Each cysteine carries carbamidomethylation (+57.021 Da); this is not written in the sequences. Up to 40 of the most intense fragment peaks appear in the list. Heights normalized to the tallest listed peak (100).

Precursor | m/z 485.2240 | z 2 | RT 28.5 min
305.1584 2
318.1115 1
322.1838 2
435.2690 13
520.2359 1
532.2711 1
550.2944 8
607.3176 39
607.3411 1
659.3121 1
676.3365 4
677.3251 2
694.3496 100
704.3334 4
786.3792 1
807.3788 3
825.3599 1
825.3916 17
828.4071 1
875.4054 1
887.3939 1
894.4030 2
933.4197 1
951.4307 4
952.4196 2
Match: GSMSGDLFR (prob. 99%)
Molecular formula: C40H64N12O14S; Calculated mass: 968.4386 Da; Error: -5.3 ppm; Bond coverage: 6 of 8; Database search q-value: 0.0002; From protein: TonB-dependent outer membrane receptor (CCNA_01155, A0A0H3C8S1); Protein positions: 535-543; Order not shown by the fragments: G1-S2, F8-R9
Ion assignments:
305.1584 2 y(2)-NH3
318.1115 1 none
322.1838 2 y(2)
435.2690 13 y(3)
520.2359 1 none
532.2711 1 none
550.2944 8 y(4)
607.3176 39 y(5)
607.3411 1 none
659.3121 1 none
676.3365 4 y(6)-H2O
677.3251 2 y(6)-NH3
694.3496 100 y(6)
704.3334 4 none
786.3792 1 none
807.3788 3 y(7)-H2O
825.3599 1 none
825.3916 17 y(7)
828.4071 1 none
875.4054 1 none
887.3939 1 none
894.4030 2 y(8)-H2O
933.4197 1 none
951.4307 4 none
952.4196 2 none

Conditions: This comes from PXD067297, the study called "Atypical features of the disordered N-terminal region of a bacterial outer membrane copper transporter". The sample analysed here came from Caulobacter vibrioides NA1000. Conditions of this sample: strain: NA1000; medium: PYE. Protein cleavage by trypsin. Instrument: timsTOF Pro.